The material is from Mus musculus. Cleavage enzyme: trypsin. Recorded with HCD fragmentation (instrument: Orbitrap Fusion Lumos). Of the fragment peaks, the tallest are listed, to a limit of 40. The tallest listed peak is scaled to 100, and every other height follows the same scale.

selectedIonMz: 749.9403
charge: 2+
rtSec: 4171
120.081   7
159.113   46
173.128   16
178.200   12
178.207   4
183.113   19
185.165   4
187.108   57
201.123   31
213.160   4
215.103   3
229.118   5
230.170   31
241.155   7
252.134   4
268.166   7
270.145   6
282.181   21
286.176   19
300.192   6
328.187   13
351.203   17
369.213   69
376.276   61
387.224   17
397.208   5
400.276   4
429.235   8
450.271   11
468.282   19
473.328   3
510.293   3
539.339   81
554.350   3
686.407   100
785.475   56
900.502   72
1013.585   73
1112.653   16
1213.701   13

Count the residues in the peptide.
Length: 11 residues.

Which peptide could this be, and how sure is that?
SVVTVIDVFYK[TMT6plex]
Chance of being right: 99%

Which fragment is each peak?
m/z 376.276: y(1)
m/z 539.339: y(2)
m/z 686.407: y(3)
m/z 785.475: y(4)
m/z 900.502: y(5)
m/z 1013.585: y(6)
m/z 1112.653: y(7)
m/z 1213.701: y(8)
m/z 187.108: b(2)
m/z 286.176: b(3)
m/z 387.224: b(4)
m/z 268.166: b(3)-H2O
m/z 369.213: b(4)-H2O
m/z 468.282: b(5)-H2O
m/z 159.113: a(2)
m/z 173.128: int VT-CO
m/z 183.113: int VT-H2O
m/z 185.165: int VI-CO
m/z 201.123: int VT
m/z 213.160: int VI
m/z 215.103: int DV
m/z 229.118: int ID
m/z 282.181: int VVT-H2O
m/z 300.192: int VVT
m/z 328.187: int VID
m/z 429.235: int TVID
m/z 120.081: imm(F)
m/z 230.170: tag ion

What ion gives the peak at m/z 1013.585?
That's y(6) at m/z 1013.585, in other words the last 6 residues (IDVFYK), charge 1+.

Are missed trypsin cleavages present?
No missed sites.

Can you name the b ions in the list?
b2, b3 and b4.